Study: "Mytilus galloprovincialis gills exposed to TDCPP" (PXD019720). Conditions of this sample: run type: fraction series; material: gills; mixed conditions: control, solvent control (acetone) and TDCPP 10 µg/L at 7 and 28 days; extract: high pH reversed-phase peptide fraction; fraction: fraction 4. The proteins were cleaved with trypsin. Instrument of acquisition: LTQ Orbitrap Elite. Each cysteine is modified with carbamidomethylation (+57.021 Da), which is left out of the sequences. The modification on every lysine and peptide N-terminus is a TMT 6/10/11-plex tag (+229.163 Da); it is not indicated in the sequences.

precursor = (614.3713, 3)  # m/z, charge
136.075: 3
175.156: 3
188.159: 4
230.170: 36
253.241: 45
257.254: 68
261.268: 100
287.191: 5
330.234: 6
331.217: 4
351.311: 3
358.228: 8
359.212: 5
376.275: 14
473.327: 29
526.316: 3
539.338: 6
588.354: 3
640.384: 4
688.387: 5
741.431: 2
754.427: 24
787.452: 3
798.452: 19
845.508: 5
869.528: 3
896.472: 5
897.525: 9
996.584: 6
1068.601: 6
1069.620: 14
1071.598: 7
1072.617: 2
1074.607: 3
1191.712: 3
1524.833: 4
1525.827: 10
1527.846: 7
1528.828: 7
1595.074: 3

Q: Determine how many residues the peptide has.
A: Number of residues: 10.

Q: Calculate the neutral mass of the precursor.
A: M = (m/z − 1.00728) × 3 = 1840.092 Da.

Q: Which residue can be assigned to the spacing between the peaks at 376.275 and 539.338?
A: With a residue mass of 163.063, tyrosine (Y) matches the gap of 163.063.

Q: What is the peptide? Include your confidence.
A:
- EKEVVGTTYK (0.99)

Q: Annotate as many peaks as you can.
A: 230.170 -> whole tag | 798.452 -> y(5) | 376.275 -> y(1) | 897.525 -> y(6) | 996.584 -> y(7) | 539.338 -> y(2) | 845.508 -> b(3) | 359.212 -> b(1) | 331.217 -> a(1) | 640.384 -> y(3) | 136.075 -> immonium Y | 741.431 -> y(4)

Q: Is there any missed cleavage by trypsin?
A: Total missed: 1 (after K2).

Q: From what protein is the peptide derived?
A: Caprin-1 (MGAL_10B085998, A0A8B6D5B7), residues 74 to 83.

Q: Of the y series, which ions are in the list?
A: y1, y2, y3, y4, y5, y6 and y7.